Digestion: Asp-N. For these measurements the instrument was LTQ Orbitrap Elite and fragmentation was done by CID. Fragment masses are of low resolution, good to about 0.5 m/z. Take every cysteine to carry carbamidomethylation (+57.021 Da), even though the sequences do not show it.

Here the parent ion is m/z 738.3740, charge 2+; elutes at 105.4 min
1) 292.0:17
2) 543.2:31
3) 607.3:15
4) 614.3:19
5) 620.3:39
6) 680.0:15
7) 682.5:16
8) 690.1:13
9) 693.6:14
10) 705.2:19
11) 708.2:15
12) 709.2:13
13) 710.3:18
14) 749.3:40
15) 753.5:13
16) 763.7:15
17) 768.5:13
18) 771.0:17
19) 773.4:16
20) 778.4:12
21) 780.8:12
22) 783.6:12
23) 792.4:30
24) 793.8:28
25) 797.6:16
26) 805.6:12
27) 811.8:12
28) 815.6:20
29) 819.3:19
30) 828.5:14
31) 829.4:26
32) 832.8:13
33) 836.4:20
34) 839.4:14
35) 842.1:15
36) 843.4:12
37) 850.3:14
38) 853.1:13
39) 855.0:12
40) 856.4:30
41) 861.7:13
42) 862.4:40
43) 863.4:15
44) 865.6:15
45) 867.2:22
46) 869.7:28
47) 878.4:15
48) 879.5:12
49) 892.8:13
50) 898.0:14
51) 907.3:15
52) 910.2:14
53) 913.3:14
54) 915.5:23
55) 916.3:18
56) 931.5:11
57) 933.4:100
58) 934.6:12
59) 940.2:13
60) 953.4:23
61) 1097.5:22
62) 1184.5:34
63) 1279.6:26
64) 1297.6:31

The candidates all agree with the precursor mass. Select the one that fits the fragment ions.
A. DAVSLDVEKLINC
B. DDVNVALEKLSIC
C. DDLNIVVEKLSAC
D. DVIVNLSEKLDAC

Option B: DDVNVALEKLSIC.

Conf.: 0.99
Fragment annotation: y2 = 292.0, y5 = 620.3, y6 = 749.3, y7 = 862.4, y8 = 933.4, b5 = 543.2, b8 = 856.4, b10 = 1097.5, b11 = 1184.5, b12 = 1297.6, b7-NH3 = 710.3, b8-NH3 = 839.4, b12-H2O = 1279.6, b6 or y11-H2O++ = 614.3, y7 isotope = 863.4, y8 isotope = 934.6